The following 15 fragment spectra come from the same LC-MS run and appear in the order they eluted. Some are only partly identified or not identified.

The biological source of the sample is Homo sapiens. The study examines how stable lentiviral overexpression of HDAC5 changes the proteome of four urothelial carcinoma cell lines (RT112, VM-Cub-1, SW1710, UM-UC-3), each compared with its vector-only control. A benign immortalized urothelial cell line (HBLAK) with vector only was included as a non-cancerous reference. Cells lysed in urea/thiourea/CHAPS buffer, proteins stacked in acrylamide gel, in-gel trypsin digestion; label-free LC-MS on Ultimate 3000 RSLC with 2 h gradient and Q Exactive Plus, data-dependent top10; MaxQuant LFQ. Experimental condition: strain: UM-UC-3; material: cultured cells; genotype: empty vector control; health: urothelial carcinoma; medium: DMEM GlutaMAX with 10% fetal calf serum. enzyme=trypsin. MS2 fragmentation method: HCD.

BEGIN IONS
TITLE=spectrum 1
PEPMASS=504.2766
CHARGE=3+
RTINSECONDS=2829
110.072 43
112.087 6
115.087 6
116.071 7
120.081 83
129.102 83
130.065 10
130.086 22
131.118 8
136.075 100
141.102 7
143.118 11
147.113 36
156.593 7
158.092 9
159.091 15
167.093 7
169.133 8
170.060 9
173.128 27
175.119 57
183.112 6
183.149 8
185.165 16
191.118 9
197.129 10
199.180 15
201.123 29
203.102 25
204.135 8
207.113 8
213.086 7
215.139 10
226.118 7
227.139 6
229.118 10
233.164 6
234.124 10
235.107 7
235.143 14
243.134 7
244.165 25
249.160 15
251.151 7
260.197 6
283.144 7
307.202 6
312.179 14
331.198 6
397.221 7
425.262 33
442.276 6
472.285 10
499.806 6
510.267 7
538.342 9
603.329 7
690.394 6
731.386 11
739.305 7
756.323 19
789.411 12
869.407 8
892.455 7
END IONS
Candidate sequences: none found

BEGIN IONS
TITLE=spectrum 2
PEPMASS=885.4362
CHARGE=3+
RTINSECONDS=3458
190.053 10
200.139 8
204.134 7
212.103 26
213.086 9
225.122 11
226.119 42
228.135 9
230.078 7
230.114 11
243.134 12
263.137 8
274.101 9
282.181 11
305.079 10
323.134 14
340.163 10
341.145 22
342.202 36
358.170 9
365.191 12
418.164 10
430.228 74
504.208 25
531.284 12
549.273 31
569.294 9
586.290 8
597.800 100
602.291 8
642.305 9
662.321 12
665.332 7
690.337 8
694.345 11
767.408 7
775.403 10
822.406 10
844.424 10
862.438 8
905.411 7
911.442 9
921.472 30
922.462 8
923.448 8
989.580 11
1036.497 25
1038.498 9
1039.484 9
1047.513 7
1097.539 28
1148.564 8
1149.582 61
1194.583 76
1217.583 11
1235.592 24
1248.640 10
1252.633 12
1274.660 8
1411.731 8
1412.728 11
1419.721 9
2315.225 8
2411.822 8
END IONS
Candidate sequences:
1) LGH[Carbamidomethyl]PEALSAGTGSPQPPSFTYAQQR: 15%
2) [Carbamidomethyl]-LGHPEALSAGTGSPQPPSFTYAQQR: 10%
Peaks accounted for under the best match:
- y5, 665.332
- y9, 1097.539
- y9^2, 549.273
- y10 +P, 1194.583
- y10^2, 597.800
- b3 +LGH[Carbamidomethyl], 365.191
- b6 +PEA, 662.321
- b7 +L, 775.403
- b8 +S, 862.438
- b12, 1148.564
- b13 +S, 1235.592
- b8-H2O, 844.424
- b13-H2O, 1217.583
- int. AGT-H2O, 212.103
- int. AGT, 230.114
- int. PEALSA, 569.294

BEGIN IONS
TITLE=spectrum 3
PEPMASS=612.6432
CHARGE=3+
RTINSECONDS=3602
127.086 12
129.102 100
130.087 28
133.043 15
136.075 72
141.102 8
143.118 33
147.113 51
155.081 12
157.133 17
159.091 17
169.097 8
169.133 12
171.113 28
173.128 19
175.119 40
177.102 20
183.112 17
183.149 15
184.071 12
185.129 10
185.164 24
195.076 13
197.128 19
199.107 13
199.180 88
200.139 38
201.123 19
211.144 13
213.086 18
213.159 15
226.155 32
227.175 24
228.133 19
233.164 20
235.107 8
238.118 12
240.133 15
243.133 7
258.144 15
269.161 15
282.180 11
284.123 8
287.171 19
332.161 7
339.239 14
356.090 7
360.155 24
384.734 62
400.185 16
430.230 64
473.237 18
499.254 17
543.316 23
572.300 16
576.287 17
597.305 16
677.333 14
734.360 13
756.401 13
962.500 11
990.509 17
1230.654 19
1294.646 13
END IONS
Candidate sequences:
1) KEGSGLGFSVAGGTDVEPK at M+1: 45%
Peaks accounted for:
- y1 +K, 147.113
- b2 +KE, 258.144
- b6, 572.300
- b10, 962.500
- y1-H2O, 129.102
- y1-NH3, 130.087
- y2-H2O, 226.155
- b2-H2O, 240.133
- b10-NH3^2, 473.237
- a3, 287.171

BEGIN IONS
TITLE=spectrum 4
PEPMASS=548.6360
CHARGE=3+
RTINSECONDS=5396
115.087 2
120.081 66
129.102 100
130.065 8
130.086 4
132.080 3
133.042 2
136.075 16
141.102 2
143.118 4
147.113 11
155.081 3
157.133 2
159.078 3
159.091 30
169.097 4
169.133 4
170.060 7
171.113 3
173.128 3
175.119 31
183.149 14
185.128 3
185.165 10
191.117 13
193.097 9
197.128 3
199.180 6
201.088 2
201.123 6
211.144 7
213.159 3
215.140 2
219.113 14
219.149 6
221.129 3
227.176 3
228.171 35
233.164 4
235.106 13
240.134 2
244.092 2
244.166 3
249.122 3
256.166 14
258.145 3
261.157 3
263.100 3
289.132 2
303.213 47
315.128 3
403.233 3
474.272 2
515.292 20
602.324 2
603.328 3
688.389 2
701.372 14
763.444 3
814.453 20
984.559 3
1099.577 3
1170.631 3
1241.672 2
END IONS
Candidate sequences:
1) [Carbamidomethyl]-VVFAADGILWPDKR: 70%
Peaks accounted for:
- y1 +R, 175.119
- y2 +K, 303.213
- y4 +PD, 515.292
- y4^2, 258.145
- y5 +W, 701.372
- y6 +L, 814.453
- y8 +GI, 984.559
- y9 +D, 1099.577
- y10 +A, 1170.631
- y11 +A, 1241.672
- b2 +[Carbamidomethyl]-VV, 256.166
- b3 +F, 403.233
- b4 +A, 474.272
- a1, 129.102
- a2, 228.171
- int. GI-CO, 143.118
- int. GI, 171.113
- int. FA-CO, 191.117
- int. IL-CO, 199.180
- int. FA, 219.113
- int. IL, 227.176
- int. ADG, 244.092
- int. AADG, 315.128
- imm(F), 120.081
- imm(W), 159.091

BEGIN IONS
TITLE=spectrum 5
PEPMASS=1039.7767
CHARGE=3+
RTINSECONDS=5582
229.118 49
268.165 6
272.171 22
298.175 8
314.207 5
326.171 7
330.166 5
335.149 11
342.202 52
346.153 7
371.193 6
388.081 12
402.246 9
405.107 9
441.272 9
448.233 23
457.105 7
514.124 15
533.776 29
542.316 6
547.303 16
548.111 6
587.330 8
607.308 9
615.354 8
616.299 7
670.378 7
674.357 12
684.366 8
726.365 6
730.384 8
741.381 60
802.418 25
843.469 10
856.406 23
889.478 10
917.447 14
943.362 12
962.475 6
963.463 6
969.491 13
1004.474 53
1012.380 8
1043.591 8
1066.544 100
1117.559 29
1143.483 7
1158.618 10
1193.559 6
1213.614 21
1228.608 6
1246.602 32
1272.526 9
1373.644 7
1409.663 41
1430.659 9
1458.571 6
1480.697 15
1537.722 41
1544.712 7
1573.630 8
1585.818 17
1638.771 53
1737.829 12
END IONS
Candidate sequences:
1) C[Pyro-carbamidomethyl]EDC[Carbamidomethyl]GKPLSIEADDNGC[Carbamidomethyl]FPLDGHVLC[Carbamidomethyl]R: 70%
Peaks accounted for:
- y2 +C[Carbamidomethyl]R, 335.149
- y3 +L, 448.233
- y4 +V, 547.303
- y5 +H, 684.366
- y6 +G, 741.381
- y6^2, 371.193
- y7 +D, 856.406
- y8 +L, 969.491
- y9 +P, 1066.544
- y9^2, 533.776
- y10 +F, 1213.614
- y10^2, 607.308
- y11 +C[Carbamidomethyl], 1373.644
- y12 +G, 1430.659
- y13 +N, 1544.712
- b3 +C[Pyro-carbamidomethyl]ED, 388.081
- b4 +C[Carbamidomethyl], 548.111
- b8, 943.362
- b10 +SI, 1143.483
- b11 +E, 1272.526
- b13 +AD, 1458.571
- b14 +D, 1573.630
- b9-H2O, 1012.380
- int. PLS, 298.175
- int. LSI, 314.207
- int. PLD, 326.171
- int. SIE, 330.166
- int. C[Carbamidomethyl]GK, 346.153
- int. EDC[Carbamidomethyl], 405.107

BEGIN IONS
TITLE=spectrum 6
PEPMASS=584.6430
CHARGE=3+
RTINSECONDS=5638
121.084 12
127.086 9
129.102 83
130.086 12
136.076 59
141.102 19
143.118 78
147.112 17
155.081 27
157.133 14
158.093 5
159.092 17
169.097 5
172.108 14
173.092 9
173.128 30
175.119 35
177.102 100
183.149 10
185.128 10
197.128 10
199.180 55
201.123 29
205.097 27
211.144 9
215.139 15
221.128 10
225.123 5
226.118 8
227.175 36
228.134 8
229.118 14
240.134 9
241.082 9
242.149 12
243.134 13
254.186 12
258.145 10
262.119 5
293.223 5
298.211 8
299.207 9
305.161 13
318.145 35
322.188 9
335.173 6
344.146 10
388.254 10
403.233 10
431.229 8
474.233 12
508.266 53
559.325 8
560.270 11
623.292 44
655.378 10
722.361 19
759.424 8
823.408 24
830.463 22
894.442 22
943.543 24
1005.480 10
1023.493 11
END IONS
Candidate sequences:
1) [Carbamidomethyl]-LKPGYLEATVDWFR: 70%
Peaks accounted for:
- y1 +R, 175.119
- y2 +F, 322.188
- y3 +W, 508.266
- y4 +D, 623.292
- y5 +V, 722.361
- y6 +T, 823.408
- y7 +A, 894.442
- y8 +E, 1023.493
- b2 +[Carbamidomethyl]-LK, 299.207
- y1-NH3, 158.093
- y2-NH3, 305.161
- y8-H2O, 1005.480
- b2-H2O^2, 141.102
- a1, 143.118
- int. PGY, 318.145
- int. PGYL, 431.229
- int. PGYLE, 560.270
- imm(Y), 136.076
- imm(W), 159.092

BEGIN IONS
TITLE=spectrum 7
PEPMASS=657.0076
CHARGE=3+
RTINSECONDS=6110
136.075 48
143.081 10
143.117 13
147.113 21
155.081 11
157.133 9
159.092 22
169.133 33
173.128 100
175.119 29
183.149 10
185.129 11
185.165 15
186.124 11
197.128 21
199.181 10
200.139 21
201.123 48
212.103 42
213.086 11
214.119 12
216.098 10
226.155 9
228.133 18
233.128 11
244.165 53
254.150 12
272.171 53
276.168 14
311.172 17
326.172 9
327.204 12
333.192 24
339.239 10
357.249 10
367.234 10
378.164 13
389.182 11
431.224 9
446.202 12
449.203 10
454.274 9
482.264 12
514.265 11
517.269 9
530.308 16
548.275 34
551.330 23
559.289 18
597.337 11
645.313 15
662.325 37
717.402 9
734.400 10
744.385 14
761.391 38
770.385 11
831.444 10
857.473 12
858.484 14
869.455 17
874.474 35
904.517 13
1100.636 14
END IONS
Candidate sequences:
1) SLETSSYLNVLVNSQWK at M+1: 90%
Mods: none | Residues the ladder does not order: S1-L2, E3-V10, N13-Q15
Peaks accounted for:
- y1 +K, 147.113
- y2 +W, 333.192
- y5 +NSQ, 662.325
- y6 +V, 761.391
- y7 +L, 874.474
- b2 +SL, 201.123
- a2, 173.128
- int. LNV, 327.204
- imm(Y), 136.075
- imm(W), 159.092

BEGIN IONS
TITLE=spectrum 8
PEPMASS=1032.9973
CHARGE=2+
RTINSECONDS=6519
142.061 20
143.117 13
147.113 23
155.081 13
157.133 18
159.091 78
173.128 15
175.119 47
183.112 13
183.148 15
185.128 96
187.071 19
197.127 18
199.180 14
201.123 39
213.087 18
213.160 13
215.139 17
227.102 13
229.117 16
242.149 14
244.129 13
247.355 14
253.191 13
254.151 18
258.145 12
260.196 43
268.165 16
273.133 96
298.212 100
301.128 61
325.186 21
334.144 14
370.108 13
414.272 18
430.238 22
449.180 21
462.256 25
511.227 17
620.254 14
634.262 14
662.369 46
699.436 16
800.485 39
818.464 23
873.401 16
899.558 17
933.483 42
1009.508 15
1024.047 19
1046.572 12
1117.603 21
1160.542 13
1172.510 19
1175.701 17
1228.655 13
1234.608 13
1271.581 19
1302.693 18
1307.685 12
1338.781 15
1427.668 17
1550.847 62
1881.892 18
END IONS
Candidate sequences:
1) [Carbamidomethyl]-GWFDAEGQALDGVSISDLK: 70%
Peaks accounted for:
- y1 +K, 147.113
- y2 +L, 260.196
- y4 +SD, 462.256
- y6 +SI, 662.369
- y8 +GV, 818.464
- y9 +D, 933.483
- y10 +L, 1046.572
- y11 +A, 1117.603
- y13 +GQ, 1302.693
- b2 +[Carbamidomethyl]-GW, 301.128
- b5 +FDA, 634.262
- y12-NH3, 1228.655
- a2, 273.133
- int. GVS, 244.129
- int. WFD, 449.180
- imm(W), 159.091

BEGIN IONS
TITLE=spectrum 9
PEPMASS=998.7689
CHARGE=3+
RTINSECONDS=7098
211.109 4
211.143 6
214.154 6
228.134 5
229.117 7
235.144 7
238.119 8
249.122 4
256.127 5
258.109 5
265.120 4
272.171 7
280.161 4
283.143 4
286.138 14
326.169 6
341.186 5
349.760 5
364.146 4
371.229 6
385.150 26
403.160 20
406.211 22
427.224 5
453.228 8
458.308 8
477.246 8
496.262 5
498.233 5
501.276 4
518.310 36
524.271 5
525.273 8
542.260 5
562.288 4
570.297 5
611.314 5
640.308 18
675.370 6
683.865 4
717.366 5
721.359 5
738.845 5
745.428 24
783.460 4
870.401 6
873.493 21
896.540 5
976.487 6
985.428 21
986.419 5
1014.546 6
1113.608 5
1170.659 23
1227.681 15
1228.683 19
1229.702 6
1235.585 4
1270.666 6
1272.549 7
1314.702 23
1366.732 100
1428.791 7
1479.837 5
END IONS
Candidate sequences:
1) GTPVFTGEVDC[Carbamidomethyl]TYFFTWDTEYAC[Carbamidomethyl]VK at M+1: 90%
Mods: carbamidomethylation on C11 and carbamidomethylation on C23 | Residues the ladder does not order: G1-P3, V4-F15, T16-W17, T19-E20, C23-K25
Peaks accounted for:
- y3 +C[Carbamidomethyl]VK, 406.211
- y4 +A, 477.246
- y5 +Y, 640.308
- y7 +TE, 870.401
- y8 +D, 985.428
- y10 +TW, 1272.549
- b3 +GTP, 256.127
- b3-H2O, 238.119
- a3, 228.134

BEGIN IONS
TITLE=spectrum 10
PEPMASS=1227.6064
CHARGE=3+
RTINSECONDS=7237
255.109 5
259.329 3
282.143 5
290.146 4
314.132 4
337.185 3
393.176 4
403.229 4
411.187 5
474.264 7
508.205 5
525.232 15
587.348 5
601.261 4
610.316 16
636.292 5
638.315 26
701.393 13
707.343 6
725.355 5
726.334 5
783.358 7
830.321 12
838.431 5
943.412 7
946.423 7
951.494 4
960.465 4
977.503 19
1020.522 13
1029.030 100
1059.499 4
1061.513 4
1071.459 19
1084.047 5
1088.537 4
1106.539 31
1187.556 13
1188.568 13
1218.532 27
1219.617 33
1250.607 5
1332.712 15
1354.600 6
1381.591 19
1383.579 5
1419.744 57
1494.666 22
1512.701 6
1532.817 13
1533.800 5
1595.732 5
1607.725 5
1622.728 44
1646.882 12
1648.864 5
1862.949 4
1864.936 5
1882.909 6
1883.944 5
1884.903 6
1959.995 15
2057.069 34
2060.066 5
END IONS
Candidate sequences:
1) NASYPHC[Carbamidomethyl]LQFYLQPPSENISLIEFENLAIDR at M+2: 99%
Mods: carbamidomethylation on C7 | Residues the ladder does not order: N1-C7, S16-E17, F24-E25, D30-R31
Peaks accounted for:
- y2 +DR, 290.146
- y3 +I, 403.229
- y4 +A, 474.264
- y5 +L, 587.348
- y6 +N, 701.393
- y8 +FE, 977.503
- y9 +E, 1106.539
- y10 +I, 1219.617
- y10^2, 610.316
- y11 +L, 1332.712
- y12 +S, 1419.744
- y13 +I, 1532.817
- y14 +N, 1646.882
- y16 +SE, 1862.949
- y17 +P, 1959.995
- y18 +P, 2057.069
- y18^2, 1029.030
- b7, 830.321
- b8 +L, 943.412
- b9 +Q, 1071.459
- b10 +F, 1218.532
- b11 +Y, 1381.591
- b12 +L, 1494.666
- b13 +Q, 1622.728
- y8-NH3, 960.465
- y9-H2O, 1088.537
- y18-NH3^2, 1020.522
- y19-H2O^2, 1084.047
- b3-H2O, 255.109
- b10-NH3^2, 601.261
- int. PPS, 282.143
- int. PSE, 314.132
- int. PPSE, 411.187
- int. PPSEN, 525.232
- int. PHC[Carbamidomethyl]LQ, 636.292
- int. PPSENI, 638.315
- int. PHC[Carbamidomethyl]LQF, 783.358

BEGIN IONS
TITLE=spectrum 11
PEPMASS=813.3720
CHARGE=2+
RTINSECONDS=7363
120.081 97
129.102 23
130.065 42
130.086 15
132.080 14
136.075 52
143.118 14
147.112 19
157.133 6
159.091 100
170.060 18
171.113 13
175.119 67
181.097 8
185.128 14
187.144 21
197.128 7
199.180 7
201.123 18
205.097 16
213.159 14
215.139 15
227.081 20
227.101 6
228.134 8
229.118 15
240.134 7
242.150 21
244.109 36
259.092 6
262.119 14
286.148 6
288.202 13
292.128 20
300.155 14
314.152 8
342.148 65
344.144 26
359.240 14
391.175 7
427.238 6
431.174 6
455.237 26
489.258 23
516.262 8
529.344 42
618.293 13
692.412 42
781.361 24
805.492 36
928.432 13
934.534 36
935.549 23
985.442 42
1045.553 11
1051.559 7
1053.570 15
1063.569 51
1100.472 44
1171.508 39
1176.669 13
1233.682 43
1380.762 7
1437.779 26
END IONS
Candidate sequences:
1) C[Pyro-carbamidomethyl]VVLADGFYEWQR: 70%
Peaks accounted for:
- y1 +R, 175.119
- y3 +WQ, 489.258
- y4 +E, 618.293
- y5 +Y, 781.361
- y6 +F, 928.432
- y7 +G, 985.442
- y8 +D, 1100.472
- y9 +A, 1171.508
- b3 +C[Pyro-carbamidomethyl]VV, 342.148
- b4 +L, 455.237
- y2-NH3, 286.148
- a3, 314.152
- a4, 427.238
- int. LA-CO, 157.133
- int. LA, 185.128
- int. GF, 205.097
- int. VL, 213.159
- int. LAD, 300.155
- imm(F), 120.081
- imm(Y), 136.075
- imm(W), 159.091

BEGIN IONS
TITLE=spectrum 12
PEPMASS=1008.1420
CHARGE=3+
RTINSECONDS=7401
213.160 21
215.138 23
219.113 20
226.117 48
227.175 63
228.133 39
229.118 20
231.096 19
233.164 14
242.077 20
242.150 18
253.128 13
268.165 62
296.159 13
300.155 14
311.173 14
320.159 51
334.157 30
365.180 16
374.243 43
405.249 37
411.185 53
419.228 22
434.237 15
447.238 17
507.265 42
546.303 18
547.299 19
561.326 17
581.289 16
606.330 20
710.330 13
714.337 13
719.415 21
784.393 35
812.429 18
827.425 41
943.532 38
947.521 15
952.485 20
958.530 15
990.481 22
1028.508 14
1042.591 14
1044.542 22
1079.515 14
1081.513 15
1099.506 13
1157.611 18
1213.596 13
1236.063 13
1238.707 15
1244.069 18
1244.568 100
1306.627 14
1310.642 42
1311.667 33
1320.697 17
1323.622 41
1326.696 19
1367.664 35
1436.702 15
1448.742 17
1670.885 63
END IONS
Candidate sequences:
1) DREAELLYFADVC[Carbamidomethyl]AGPGGFSEYVLWR at M+2: 90%
Mods: carbamidomethylation on C13 | Residues the ladder does not order: D1-L6, F9-D11, V12-A14, G17-F19, S20-R26
Peaks accounted for:
- y7, 952.485
- y10 +GGF, 1213.596
- y11 +P, 1310.642
- y12 +G, 1367.664
- b6, 714.337
- b7 +L, 827.425
- b8 +Y, 990.481
- b11 +FAD, 1323.622

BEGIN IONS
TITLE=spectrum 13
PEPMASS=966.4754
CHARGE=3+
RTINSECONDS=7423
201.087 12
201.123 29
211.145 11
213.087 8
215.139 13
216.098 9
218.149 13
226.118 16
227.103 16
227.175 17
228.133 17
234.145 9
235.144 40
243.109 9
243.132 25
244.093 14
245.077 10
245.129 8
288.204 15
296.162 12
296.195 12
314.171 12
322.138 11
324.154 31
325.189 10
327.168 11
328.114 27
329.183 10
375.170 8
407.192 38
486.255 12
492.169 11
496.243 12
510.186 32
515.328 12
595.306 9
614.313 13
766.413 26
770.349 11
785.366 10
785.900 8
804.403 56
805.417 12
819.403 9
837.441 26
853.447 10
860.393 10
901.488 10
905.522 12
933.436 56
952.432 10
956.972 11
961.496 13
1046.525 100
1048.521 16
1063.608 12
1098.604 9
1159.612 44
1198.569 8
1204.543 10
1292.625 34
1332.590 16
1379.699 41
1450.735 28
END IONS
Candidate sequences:
1) LESGVQFQN[Deamidated]EAEIAGYILEC[Carbamidomethyl]ENLLR at M+1: 50%
2) LESGVQFQNEAEIAGYILEC[Carbamidomethyl]ENLLR at M+2: 25%
3) LESGVQFQ[Deamidated]NEAEIAGYILEC[Carbamidomethyl]ENLLR at M+1: 10%
Peaks accounted for under the best match:
- y2 +LR, 288.204
- y4 +NL, 515.328
- y6 +C[Carbamidomethyl]E, 804.403
- y7 +E, 933.436
- y8 +L, 1046.525
- y9 +I, 1159.612
- y11 +GY, 1379.699
- y12 +A, 1450.735
- b2 +LE, 243.132
- b5 +SGV, 486.255
- b6 +Q, 614.313
- b11, 1204.543
- a2, 215.139
- int. AEI-H2O, 296.162
- int. AEI, 314.171

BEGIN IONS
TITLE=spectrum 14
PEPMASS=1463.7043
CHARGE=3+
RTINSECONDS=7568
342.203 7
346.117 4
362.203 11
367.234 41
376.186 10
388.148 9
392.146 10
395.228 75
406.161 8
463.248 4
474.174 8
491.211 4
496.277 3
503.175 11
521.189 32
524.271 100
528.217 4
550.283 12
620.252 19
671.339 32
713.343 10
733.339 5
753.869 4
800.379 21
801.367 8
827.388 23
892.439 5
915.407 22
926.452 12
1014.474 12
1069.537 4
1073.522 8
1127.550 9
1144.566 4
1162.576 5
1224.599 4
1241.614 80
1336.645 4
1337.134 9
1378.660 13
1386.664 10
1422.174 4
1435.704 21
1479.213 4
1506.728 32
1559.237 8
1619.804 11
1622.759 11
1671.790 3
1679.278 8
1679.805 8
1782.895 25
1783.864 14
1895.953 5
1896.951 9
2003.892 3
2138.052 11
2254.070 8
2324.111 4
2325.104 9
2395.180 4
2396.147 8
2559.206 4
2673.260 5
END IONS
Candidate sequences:
1) QALVEFEDVLGAC[Carbamidomethyl]NAVNYAADN[Deamidated]QIYIAGHPAFVNYSTSQK: 40%
2) QALVEFEDVLGAC[Carbamidomethyl]NAVN[Deamidated]YAADNQIYIAGHPAFVNYSTSQK: 5%
3) QALVEFEDVLGAC[Carbamidomethyl]NAVNYAADNQ[Deamidated]IYIAGHPAFVNYSTSQK: 5%
Peaks accounted for under the best match:
- y3 +SQK, 362.203
- y4 +T, 463.248
- y5 +S, 550.283
- y6 +Y, 713.343
- y7 +N, 827.388
- y8 +V, 926.452
- y9 +F, 1073.522
- y11 +PA, 1241.614
- y12 +H, 1378.660
- y13 +G, 1435.704
- y14 +A, 1506.728
- y14^2, 753.869
- y15 +I, 1619.804
- y16 +Y, 1782.895
- y17 +I, 1895.953
- y20 +DN[Deamidated]Q, 2254.070
- y20^2, 1127.550
- y21 +A, 2325.104
- y22 +A, 2396.147
- y23 +Y, 2559.206
- y24 +N, 2673.260
- y24^2, 1337.134
- y25^2 +V, 1386.664
- y26^2 +A, 1422.174
- y27^2 +N, 1479.213
- y28^2 +C[Carbamidomethyl], 1559.237
- y31^2 +LGA, 1679.805
- b10, 1144.566
- y11-NH3, 1224.599
- b4-NH3, 395.228
- b5-NH3, 524.271
- b6-NH3, 671.339
- b7-NH3, 800.379
- b8-NH3, 915.407
- b9-NH3, 1014.474
- int. LVE, 342.203
- int. AC[Carbamidomethyl]N, 346.117
- int. VEF, 376.186
- int. EFE-H2O, 388.148
- int. FED, 392.146
- int. EFE, 406.161
- int. FEDV, 491.211
- int. EFED, 521.189
- y17+i, 1896.951

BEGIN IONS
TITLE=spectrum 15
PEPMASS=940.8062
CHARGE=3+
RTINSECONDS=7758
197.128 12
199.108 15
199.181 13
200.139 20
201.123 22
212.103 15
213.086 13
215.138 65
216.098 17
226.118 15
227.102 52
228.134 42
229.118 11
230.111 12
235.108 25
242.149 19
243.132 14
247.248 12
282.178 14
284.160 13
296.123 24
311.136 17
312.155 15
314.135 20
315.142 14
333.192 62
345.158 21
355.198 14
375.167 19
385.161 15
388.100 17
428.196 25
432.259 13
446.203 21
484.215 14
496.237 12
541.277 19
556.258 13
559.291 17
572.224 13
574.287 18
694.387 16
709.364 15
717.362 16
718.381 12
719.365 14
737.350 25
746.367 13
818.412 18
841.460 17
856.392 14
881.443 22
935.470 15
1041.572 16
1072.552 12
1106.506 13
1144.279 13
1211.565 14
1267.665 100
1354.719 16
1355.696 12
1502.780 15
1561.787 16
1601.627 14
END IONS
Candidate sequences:
1) TLC[Carbamidomethyl]ALWQGSQTAFSPESLFYVVWK at M+2: 90%
Mods: carbamidomethylation on C3 | Residues the ladder does not order: T1-L2, W6-F13, P15-E16, S17-L18, Y20-V21, W23-K24
Peaks accounted for:
- y2 +WK, 333.192
- y3 +V, 432.259
- y5 +YV, 694.387
- y6 +F, 841.460
- y8 +SL, 1041.572
- y10 +PE, 1267.665
- y11 +S, 1354.719
- b2 +TL, 215.138
- b3 +C[Carbamidomethyl], 375.167
- b4 +A, 446.203
- b5 +L, 559.291
- b2-H2O, 197.128
- b4-H2O, 428.196
- b5-H2O, 541.277
- b7-NH3, 856.392
- int. SPE-H2O, 296.123
- int. SPE, 314.135
- int. LC[Carbamidomethyl]A, 345.158
- int. PESLF, 574.287
- int. PESLFY, 737.350